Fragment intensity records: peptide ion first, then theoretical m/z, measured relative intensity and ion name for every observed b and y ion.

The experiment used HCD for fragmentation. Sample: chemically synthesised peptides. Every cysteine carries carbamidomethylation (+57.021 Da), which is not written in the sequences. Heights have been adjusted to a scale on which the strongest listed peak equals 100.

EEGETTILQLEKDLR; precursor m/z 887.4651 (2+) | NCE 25
175.119 6.5 = y1
259.092 4.4 = b2
288.203 100.0 = y2
403.230 9.7 = y3
445.157 6.1 = b4
531.325 13.2 = y4
546.204 3.7 = b5
614.867 5.2 = y10++
647.252 6.9 = b6
660.367 12.1 = y5
665.390 15.8 = y11++
729.912 2.2 = y12++
758.422 37.5 = y13++
760.336 9.3 = b7
773.452 18.4 = y6
822.944 15.3 = y14++
873.420 6.8 = b8
901.510 33.3 = y7
1001.479 3.8 = b9
1014.594 56.6 = y8
1114.563 3.7 = b10
1127.678 16.3 = y9
1228.726 13.5 = y10
1243.605 4.2 = b11
1329.774 10.6 = y11
1486.727 29.2 = b13

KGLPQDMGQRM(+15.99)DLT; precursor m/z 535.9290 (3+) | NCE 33
120.066 100.0 = y1
186.124 4.6 = b2
233.150 3.7 = y2
262.663 6.2 = b5++
299.208 34.6 = b3
320.177 10.8 = b6++
396.261 5.0 = b4
524.319 5.2 = b5
556.287 4.1 = b10++
629.805 4.1 = b11++
639.346 46.6 = b6
651.313 5.6 = y5
687.319 87.5 = b12++
743.861 15.1 = b13++
770.387 3.5 = b7
779.372 2.0 = y6
827.408 1.7 = b8
836.393 7.0 = y7
967.434 1.1 = y8

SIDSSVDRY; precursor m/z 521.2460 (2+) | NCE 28
182.081 2.2 = y1
201.123 49.4 = b2
316.150 17.9 = b3
320.158 0.3 = y5++
338.182 5.6 = y2
363.674 0.4 = y6++
403.182 3.8 = b4
421.188 1.0 = y7++
430.709 0.5 = b8++
453.209 8.4 = y3
477.730 1.4 = y8++
490.214 0.6 = b5
552.278 10.6 = y4
589.283 0.1 = b6
639.310 14.5 = y5
704.310 0.1 = b7
726.342 25.2 = y6
841.369 100.0 = y7
860.411 1.1 = b8
954.453 0.4 = y8

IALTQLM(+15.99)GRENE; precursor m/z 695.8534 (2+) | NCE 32
148.060 9.8 = y1
185.128 100.0 = b2
262.103 4.7 = y2
298.213 20.4 = b3
391.146 0.9 = y3
399.260 11.3 = b4
432.698 2.6 = y7++
496.727 2.7 = y8++
500.784 0.8 = b9++
527.319 8.4 = b5
547.247 11.7 = y4
547.251 11.7 = y9++
603.793 4.0 = y10++
604.269 42.7 = y5
639.311 1.2 = y11++
640.403 2.1 = b6
751.304 37.4 = y6
864.388 48.5 = y7
992.447 26.3 = y8
1000.561 1.6 = b9
1093.494 37.7 = y9
1129.603 2.2 = b10
1206.578 12.6 = y10
1277.615 8.4 = y11

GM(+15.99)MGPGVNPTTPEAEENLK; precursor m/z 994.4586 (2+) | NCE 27
147.113 3.1 = y1
205.064 3.6 = b2
260.197 1.7 = y2
336.105 3.3 = b3
374.240 3.9 = y3
393.126 4.3 = b4
503.282 5.5 = y4
547.200 3.8 = b6
614.806 1.7 = y11++
632.325 5.6 = y5
646.269 25.0 = b7
671.828 2.3 = y12++
703.362 6.5 = y6
760.312 20.6 = b8
798.399 37.6 = y15++
826.910 25.2 = y16++
832.405 1.4 = y7
857.364 1.3 = b9
892.430 9.1 = y17++
929.457 70.8 = y8
958.412 4.1 = b10
1030.505 14.8 = y9
1059.460 11.7 = b11
1131.553 6.0 = y10
1228.606 100.0 = y11
1342.649 67.2 = y12
1441.717 4.4 = y13
1498.738 3.1 = y14
1595.791 9.9 = y15
1652.813 7.1 = y16
1841.804 1.6 = b18

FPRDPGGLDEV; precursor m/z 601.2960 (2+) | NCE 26
118.086 12.0 = y1
245.128 2.9 = b2
247.129 9.6 = y2
362.156 10.1 = y3
401.230 4.0 = b3
420.722 8.1 = b8++
478.235 100.0 = b9++
516.257 23.4 = b4
527.762 14.8 = y10++
542.757 90.4 = b10++
670.331 9.3 = b6
686.336 7.7 = y7
727.352 22.5 = b7
840.436 58.7 = b8
955.463 82.5 = b9
957.464 4.8 = y9
1054.516 6.8 = y10
1084.506 34.1 = b10

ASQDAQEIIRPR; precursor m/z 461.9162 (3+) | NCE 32
159.076 10.7 = b2
175.119 9.5 = y1
272.172 7.4 = y2
327.724 7.4 = y5++
392.245 9.8 = y6++
428.273 1.6 = y3
456.275 16.2 = y7++
491.793 58.5 = y8++
541.357 2.0 = y4
549.307 100.0 = y9++
605.315 26.4 = b11++
613.336 52.1 = y10++
654.441 2.1 = y5
656.852 25.5 = y11++
783.484 2.0 = y6

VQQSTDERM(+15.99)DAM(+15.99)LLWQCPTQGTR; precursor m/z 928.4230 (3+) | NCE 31
175.119 22.9 = y1
228.134 46.5 = b2
356.193 12.6 = b3
461.247 11.6 = y4
567.261 8.7 = y9++
639.275 9.7 = b11++
659.347 64.7 = y6
712.793 50.4 = b12++
769.335 10.7 = b13++
819.378 72.4 = y7
920.413 11.2 = y15++
944.443 8.4 = b8
947.436 66.0 = y8
1133.516 100.0 = y9
1246.600 42.2 = y10
1278.567 20.1 = y21++
1359.684 9.2 = y11
1650.746 9.0 = b14

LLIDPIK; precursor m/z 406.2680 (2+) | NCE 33
147.113 19.2 = y1
227.175 17.8 = b2
260.197 5.9 = y2
357.250 100.0 = y3
472.277 18.9 = y4
552.339 1.7 = b5
585.361 45.1 = y5
698.445 27.0 = y6

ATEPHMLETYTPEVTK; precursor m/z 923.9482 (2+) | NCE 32
147.113 29.9 = y1
173.092 9.1 = b2
248.160 65.6 = y2
347.229 31.1 = y3
476.271 3.6 = y4
536.246 27.1 = b5
573.324 100.0 = y5
637.790 4.9 = b11++
667.287 32.9 = b6
674.372 31.8 = y6
724.858 27.2 = y12++
773.385 87.6 = y13++
780.371 19.8 = b7
837.435 15.0 = y7
909.413 31.0 = b8
938.483 24.0 = y8
1010.461 18.6 = b9
1067.526 39.3 = y9
1173.525 15.9 = b10
1180.610 48.0 = y10
1274.572 29.9 = b11
1311.650 50.7 = y11
1448.709 11.7 = y12
1500.667 5.2 = b13
1545.762 11.3 = y13

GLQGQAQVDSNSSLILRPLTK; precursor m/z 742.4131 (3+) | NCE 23
147.113 1.8 = y1
171.113 15.7 = b2
248.160 1.7 = y2
299.171 20.0 = b3
356.193 9.4 = b4
420.787 0.9 = y7++
458.297 5.5 = y4
484.251 9.6 = b5
555.289 7.4 = b6
564.361 0.5 = y10++
614.398 4.5 = y5
621.382 1.5 = y11++
664.898 7.2 = y12++
683.347 3.2 = b7
722.412 28.0 = y13++
727.482 4.6 = y6
771.946 33.3 = y14++
782.416 3.6 = b8
835.975 37.8 = y15++
840.567 3.5 = y7
871.494 70.0 = y16++
897.442 0.9 = b9
935.523 14.5 = y17++
953.651 1.2 = y8
964.034 100.0 = y18++
1028.063 14.6 = y19++
1040.063 0.8 = b20++
1040.683 1.5 = y9
1127.715 0.7 = y10
1241.758 0.6 = y11
1328.790 0.8 = y12
1443.817 1.5 = y13
1542.885 0.6 = y14

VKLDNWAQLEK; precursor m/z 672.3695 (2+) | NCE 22
147.113 16.5 = y1
228.171 56.9 = b2
276.155 11.3 = y2
341.255 13.1 = b3
389.239 12.3 = y3
456.282 17.7 = b4
478.253 1.2 = b8++
517.298 9.6 = y4
558.788 1.9 = y9++
570.325 4.8 = b5
588.335 12.5 = y5
599.317 3.9 = b10++
622.835 50.2 = y10++
756.404 6.8 = b6
774.414 9.4 = y6
827.441 6.9 = b7
888.457 19.2 = y7
955.500 9.6 = b8
1003.484 34.3 = y8
1068.584 9.5 = b9
1116.568 100.0 = y9
1197.626 16.8 = b10